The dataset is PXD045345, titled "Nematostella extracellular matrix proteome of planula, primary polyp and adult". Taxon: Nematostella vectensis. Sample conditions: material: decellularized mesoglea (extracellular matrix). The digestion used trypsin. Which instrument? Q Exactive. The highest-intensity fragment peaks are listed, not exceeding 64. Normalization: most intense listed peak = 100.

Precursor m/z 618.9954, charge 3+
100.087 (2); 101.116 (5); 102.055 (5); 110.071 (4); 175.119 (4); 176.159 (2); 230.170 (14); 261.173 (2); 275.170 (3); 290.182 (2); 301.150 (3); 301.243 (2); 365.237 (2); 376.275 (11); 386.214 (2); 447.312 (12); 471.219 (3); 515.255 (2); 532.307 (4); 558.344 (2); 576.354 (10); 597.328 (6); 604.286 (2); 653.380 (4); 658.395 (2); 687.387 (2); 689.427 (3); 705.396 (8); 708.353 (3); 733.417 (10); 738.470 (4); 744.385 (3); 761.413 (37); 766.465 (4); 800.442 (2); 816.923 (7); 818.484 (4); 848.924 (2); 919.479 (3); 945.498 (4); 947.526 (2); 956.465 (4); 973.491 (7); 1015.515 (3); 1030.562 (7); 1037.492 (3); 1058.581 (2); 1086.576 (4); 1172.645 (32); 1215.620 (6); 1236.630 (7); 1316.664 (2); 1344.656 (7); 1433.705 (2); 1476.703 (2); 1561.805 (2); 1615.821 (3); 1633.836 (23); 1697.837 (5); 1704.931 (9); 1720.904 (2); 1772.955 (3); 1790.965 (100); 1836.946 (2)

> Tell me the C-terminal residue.
Lysine, K.

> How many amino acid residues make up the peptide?
11 amino acid residues.

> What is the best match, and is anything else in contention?
[+229.1629]-YRPDM[+15.9949]ELEEAK[+229.1629] (99%)

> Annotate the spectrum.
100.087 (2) none; 101.116 (5) none; 102.055 (5) imm(E); 110.071 (4) none; 175.119 (4) none; 176.159 (2) none; 230.170 (14) tag ion; 261.173 (2) none; 275.170 (3) b2^2; 290.182 (2) none; 301.150 (3) none; 301.243 (2) none; 365.237 (2) a1; 376.275 (11) y1; 386.214 (2) none; 447.312 (12) y2; 471.219 (3) none; 515.255 (2) none; 532.307 (4) b2-NH3; 558.344 (2) y3-H2O; 576.354 (10) y3; 597.328 (6) none; 604.286 (2) none; 653.380 (4) none; 658.395 (2) none; 687.387 (2) y4-H2O; 689.427 (3) none; 705.396 (8) y4; 708.353 (3) none; 733.417 (10) a4; 738.470 (4) none; 744.385 (3) b4-NH3; 761.413 (37) b4; 766.465 (4) none; 800.442 (2) none; 816.923 (7) none; 818.484 (4) y5; 848.924 (2) none; 919.479 (3) none; 945.498 (4) none; 947.526 (2) y6; 956.465 (4) none; 973.491 (7) b6-CH4SO; 1015.515 (3) none; 1030.562 (7) y7-CH4SO; 1037.492 (3) b6; 1058.581 (2) none; 1086.576 (4) b7-CH4SO; 1172.645 (32) none; 1215.620 (6) b8-CH4SO; 1236.630 (7) none; 1316.664 (2) none; 1344.656 (7) b9-CH4SO; 1433.705 (2) none; 1476.703 (2) none; 1561.805 (2) none; 1615.821 (3) none; 1633.836 (23) none; 1697.837 (5) none; 1704.931 (9) none; 1720.904 (2) none; 1772.955 (3) none; 1790.965 (100) none; 1836.946 (2) none

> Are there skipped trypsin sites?
None.